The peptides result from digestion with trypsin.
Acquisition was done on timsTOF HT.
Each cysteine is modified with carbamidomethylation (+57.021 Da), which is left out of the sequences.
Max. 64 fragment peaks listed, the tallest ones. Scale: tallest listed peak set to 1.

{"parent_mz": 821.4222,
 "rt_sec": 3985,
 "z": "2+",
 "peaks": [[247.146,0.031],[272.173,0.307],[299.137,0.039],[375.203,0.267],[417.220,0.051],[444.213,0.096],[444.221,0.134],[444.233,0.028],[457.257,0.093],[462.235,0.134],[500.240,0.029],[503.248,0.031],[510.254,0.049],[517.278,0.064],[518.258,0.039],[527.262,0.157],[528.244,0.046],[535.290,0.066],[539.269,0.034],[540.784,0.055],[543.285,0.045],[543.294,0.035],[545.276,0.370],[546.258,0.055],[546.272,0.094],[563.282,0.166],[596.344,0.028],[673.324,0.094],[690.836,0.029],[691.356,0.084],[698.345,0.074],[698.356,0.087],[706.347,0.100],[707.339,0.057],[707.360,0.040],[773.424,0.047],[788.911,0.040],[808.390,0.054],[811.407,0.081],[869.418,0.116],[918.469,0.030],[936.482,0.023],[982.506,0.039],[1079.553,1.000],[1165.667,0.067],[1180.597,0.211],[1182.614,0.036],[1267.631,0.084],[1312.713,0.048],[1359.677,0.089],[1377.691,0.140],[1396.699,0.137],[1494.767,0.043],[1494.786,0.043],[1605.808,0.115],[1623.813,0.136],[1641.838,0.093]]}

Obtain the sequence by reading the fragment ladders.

The precursor, m/z 821.4222 with charge state 2+, has neutral mass 1640.830 Da.

We read the y series from the C-terminus, starting from water plus a proton (19.018):
y2 272.173: +253.155 = a gap that could be P + R
y4 444.221: +172.048 = a gap that could be D + G
y5 543.285: +99.064 = V
y6 706.347: +163.062 = Y
y7 869.418: +163.071 = Y
y8 982.506: +113.088 = L/I
y9 1079.553: +97.047 = P
y10 1180.597: +101.044 = T
y11 1267.631: +87.034 = S
y13 1494.767: +227.136 = a gap that could be A + R, or L/I + N, or Q + V
Gap from the last y ion to MH+: 147.07 = F

b ions read from the N-terminal end; the starting point is a proton (1.007):
b2 247.146: +246.139 = a gap that could be F + V
b3 375.203: +128.057 = Q
b4 462.235: +87.032 = S
b5 563.282: +101.047 = T
b7 773.424: +210.142 = a gap that could be L/I + P
b8 936.482: +163.058 = Y

Given the precursor mass, the b ion at 247.146 and the y ion at 1494.767 break bonds that are 99.07 apart: V

These singly charged ions give only part of the sequence: FVQSTPLYYV(172.048 Da)(253.155 Da). L = Leu or Ile.

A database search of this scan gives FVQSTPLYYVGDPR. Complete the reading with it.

GD accounts for the 172.048 gap (calc. 172.048).
PR accounts for the 253.155 gap (calc. 253.154).
Calculated mass 1640.820 Da; observed 1640.830 Da.

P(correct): 99%
Identified fragments: y2 272.173; y4 444.221; y5 543.285; y6 706.347; y7 869.418; y8 982.506; y9 1079.553; y10 1180.597; y11 1267.631; y12++ 698.345; y13 1494.767; b2 247.146; b3 375.203; b4 462.235; b5 563.282; b7 773.424; b8 936.482; y12-H2O 1377.691; b5-H2O 545.276; b5-NH3 546.258; b8-H2O 918.469; a5 535.290; p 1641.838